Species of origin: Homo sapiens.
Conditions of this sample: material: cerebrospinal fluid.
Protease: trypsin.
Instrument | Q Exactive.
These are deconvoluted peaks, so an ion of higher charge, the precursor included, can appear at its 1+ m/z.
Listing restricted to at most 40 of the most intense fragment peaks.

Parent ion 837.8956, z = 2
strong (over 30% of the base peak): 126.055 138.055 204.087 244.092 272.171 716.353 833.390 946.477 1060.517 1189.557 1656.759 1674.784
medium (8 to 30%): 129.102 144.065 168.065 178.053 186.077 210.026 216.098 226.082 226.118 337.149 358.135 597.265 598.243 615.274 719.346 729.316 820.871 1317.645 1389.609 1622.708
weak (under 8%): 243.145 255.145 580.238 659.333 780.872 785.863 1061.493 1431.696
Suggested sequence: NENKENINGNFEPR (firm, 99%)
Modifications: none
Molecular formula: C69H107N23O26
Mass error: +0.5 ppm
Share of listed intensity explained: 66%
Bonds covered: 9 of 13
Protein: Isoform 3 of Autotaxin (ENPP2, Q13822-3)
Residues: 604-617
Residues whose order the peaks leave open: G9-E12, P13-R14
Peak labels:
216.098 → a2
226.082 → b2-H2O
243.145 → internal NK
244.092 → b2
255.145 → y2-NH3
272.171 → y2
358.135 → b3
597.265 → b5-H2O
598.243 → b5-NH3
615.274 → b5
659.333 → y11(2+)
716.353 → y12(2+)
719.346 → y6
729.316 → b6
780.872 → y13(2+)
833.390 → y7
946.477 → y8
1060.517 → y9
1189.557 → y10
1317.645 → y11
1431.696 → y12
1674.784 → p